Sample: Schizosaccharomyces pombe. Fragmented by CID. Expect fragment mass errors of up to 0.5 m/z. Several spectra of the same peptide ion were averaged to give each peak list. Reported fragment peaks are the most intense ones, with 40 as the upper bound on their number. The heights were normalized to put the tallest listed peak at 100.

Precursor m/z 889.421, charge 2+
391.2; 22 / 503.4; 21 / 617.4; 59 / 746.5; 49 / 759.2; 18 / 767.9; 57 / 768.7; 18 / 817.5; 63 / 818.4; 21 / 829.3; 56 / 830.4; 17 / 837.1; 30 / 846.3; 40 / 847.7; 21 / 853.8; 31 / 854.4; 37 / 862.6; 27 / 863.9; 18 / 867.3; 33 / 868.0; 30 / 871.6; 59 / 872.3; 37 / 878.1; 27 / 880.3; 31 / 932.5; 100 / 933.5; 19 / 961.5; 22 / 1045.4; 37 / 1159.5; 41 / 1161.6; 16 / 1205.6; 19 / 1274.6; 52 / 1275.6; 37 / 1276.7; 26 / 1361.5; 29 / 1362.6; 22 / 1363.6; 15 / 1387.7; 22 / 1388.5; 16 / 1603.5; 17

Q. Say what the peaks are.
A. 503.4 -> y4, 617.4 -> y5, 746.5 -> y6, 817.5 -> y7, 932.5 -> y8, 1045.4 -> y9, 1159.5 -> y10, 1274.6 -> y11, 1387.7 -> y12, 767.9 -> y13^2+, 391.2 -> b3, 846.3 -> b7, 961.5 -> b8, 1161.6 -> b10, 880.3 -> precursor-18^2+, 818.4 -> y7 M+1, 933.5 -> y8 M+1, 1388.5 -> y12 M+1

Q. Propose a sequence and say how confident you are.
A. NEFLDNLDAENSQIR - 99%

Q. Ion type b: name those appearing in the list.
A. b3, b7, b8 and b10.

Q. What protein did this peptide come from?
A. CENP-B homolog protein 2 (cbh2, O60108), residues 58 to 72.